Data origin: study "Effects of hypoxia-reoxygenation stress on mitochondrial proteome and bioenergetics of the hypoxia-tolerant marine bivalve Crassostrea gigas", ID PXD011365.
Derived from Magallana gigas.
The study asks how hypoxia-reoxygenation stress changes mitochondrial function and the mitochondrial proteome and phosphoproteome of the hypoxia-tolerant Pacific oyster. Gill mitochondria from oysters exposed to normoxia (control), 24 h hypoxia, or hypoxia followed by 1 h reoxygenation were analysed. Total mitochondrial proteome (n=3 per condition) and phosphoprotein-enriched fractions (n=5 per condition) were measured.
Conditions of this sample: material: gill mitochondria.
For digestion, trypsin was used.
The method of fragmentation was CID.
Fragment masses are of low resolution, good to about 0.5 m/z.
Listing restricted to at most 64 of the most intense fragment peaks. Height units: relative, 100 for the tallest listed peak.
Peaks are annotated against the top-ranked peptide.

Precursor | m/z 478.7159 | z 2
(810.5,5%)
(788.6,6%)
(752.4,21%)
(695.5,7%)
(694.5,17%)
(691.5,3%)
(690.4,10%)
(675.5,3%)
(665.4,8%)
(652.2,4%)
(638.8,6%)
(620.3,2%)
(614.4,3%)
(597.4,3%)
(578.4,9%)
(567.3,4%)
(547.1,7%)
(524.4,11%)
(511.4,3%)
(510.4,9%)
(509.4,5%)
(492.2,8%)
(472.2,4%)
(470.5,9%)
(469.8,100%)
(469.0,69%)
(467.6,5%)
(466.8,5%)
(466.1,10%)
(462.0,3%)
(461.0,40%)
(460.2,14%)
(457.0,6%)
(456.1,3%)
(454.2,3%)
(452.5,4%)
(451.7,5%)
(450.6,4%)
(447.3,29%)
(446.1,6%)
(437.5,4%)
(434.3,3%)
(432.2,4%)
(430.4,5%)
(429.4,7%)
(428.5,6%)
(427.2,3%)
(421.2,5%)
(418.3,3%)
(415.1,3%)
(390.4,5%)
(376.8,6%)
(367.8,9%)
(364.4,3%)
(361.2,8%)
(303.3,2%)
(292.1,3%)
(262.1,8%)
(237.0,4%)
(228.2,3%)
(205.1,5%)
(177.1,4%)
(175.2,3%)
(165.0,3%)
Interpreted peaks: {"y1 +R": 175.2, "y2 +Q": 303.3, "y3 +S": 390.4, "y4 +G": 447.3, "y5 +M": 578.4, "y6 +S": 665.4, "y7 +S": 752.4, "b2 +GF": 205.1, "b3 +S": 292.1, "b5 +SM": 510.4, "b6 +G": 567.3, "y4-H2O": 429.4, "y7-H2O++": 367.8, "b4-H2O": 361.2, "b5-H2O": 492.2, "a2": 177.1, "prec-H2O++": 469.8, "b5 iso1": 511.4}
Possible sequences:
- GFSSMGSQR	99%
Mods: none; Formula: C38H61N13O14S; Share of listed intensity explained: 41%; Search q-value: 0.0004; Order taken from the database: G1-F2